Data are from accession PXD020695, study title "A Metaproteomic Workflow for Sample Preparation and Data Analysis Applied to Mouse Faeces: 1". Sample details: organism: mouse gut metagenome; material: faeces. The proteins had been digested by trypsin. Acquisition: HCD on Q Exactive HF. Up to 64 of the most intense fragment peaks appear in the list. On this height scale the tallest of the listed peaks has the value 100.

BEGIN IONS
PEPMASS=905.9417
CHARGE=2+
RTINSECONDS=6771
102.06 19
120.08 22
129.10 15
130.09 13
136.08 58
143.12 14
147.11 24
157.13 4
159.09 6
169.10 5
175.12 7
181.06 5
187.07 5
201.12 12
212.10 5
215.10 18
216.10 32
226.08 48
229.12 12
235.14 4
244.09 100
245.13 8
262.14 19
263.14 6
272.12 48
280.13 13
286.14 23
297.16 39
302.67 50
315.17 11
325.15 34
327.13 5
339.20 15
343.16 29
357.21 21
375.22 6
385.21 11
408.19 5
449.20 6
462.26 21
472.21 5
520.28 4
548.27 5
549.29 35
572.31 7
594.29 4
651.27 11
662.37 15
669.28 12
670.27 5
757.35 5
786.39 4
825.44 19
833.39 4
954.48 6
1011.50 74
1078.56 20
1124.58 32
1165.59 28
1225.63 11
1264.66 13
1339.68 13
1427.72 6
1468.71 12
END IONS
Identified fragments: {"147.11": "y1 +K", "262.14": "y2 +D", "375.22": "y3 +L", "462.26": "y4 +S", "549.29": "y5 +S", "662.37": "y6 +L", "825.44": "y7 +Y", "954.48": "y8 +E", "1011.50": "y9 +G", "1124.58": "y10 +L", "1225.63": "y11 +T", "1339.68": "y12 +N", "1468.71": "y13 +E", "244.09": "b2 +EN", "343.16": "b3 +V", "472.21": "b4 +E", "129.10": "y1-H2O", "130.09": "y1-NH3", "357.21": "y3-H2O", "226.08": "b2-H2O", "325.15": "b3-H2O", "669.28": "b6-H2O", "670.27": "b6-NH3", "102.06": "a1", "216.10": "a2", "315.17": "a3", "187.07": "internal GE", "201.12": "internal LS", "229.12": "internal VE", "136.08": "imm(Y)"}
Proposed peptides: {"ENVENTLGEYLSSLDK": 0.99}
Monoisotopic mass: 1809.8632 Da
Backbone bonds with an ion: 14 of 15
Precursor neutral mass: 1809.869 Da
Stretches of unproven order: E1-N2